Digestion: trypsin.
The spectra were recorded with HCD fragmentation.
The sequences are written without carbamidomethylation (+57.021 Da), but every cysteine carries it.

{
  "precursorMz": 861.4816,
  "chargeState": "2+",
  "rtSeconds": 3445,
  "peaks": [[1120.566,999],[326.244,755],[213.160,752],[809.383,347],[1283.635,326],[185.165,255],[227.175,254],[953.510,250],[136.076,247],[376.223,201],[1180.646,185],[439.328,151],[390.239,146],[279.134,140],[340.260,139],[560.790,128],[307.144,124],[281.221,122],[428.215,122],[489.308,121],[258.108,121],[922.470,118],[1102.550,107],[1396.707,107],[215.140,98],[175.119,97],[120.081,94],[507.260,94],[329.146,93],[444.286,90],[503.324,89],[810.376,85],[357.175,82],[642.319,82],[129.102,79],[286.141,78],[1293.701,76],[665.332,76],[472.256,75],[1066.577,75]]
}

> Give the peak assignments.
307.144 y(2); 507.260 y(4); 665.332 y(6); 809.383 y(8); 922.470 y(9); 1120.566 y(11); 560.790 y(11)²⁺; 1283.635 y(12); 642.319 y(12)²⁺; 1396.707 y(13); 213.160 b(2); 326.244 b(3); 439.328 b(4); 129.102 y(1)-H2O; 1102.550 y(11)-H2O; 185.165 a(2); 215.140 internal TI; 227.175 internal LL; 340.260 internal LLL; 390.239 internal LLY; 503.324 internal LLLY; 136.076 Imm-Y

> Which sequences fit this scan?
VLLLYPTIGSGTTVCK
Chance of being right: 0.99

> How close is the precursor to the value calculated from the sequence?
The m/z calculates to 861.4789, so the error is +3.1 ppm.

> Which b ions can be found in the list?
b2, b3 and b4.